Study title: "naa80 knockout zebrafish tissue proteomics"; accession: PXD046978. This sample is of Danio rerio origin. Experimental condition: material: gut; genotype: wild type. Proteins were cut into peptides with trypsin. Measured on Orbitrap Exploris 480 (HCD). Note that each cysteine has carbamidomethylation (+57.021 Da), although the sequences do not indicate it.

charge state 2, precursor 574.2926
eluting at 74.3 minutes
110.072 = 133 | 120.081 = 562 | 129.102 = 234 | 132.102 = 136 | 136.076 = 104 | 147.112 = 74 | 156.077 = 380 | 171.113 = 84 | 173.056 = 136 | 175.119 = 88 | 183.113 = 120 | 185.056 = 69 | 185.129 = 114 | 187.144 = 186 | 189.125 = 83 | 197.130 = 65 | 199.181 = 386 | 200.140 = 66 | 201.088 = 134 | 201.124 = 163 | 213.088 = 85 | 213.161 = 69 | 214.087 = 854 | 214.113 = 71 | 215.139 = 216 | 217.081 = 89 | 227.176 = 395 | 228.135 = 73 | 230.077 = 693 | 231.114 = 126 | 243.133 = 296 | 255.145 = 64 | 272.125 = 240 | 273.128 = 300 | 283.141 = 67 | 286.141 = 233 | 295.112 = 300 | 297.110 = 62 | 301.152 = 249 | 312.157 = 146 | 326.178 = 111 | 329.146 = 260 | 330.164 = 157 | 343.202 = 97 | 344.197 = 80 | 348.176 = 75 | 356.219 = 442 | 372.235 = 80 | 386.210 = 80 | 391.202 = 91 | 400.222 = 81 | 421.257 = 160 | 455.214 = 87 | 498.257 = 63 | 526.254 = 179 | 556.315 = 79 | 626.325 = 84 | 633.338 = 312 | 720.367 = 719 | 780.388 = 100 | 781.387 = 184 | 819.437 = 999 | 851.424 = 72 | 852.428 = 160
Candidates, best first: {"DGGVVSPDFVR": 0.99}
PTMs: none
Formula: C50H78N14O17
Theoretical neutral mass: 1146.5669 Da
Matched intensity: 33%
Backbone bonds with an ion: 7 of 10
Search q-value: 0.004
Organism: Danio rerio
Observed mass: 1146.571 Da
Cleavage: one end was not made by the enzyme
Interpreted peaks:
120.081 imm. F
173.056 b2
175.119 y1
230.077 b3
301.152 a4
329.146 b4
421.257 y3
633.338 y5
720.367 y6
819.437 y7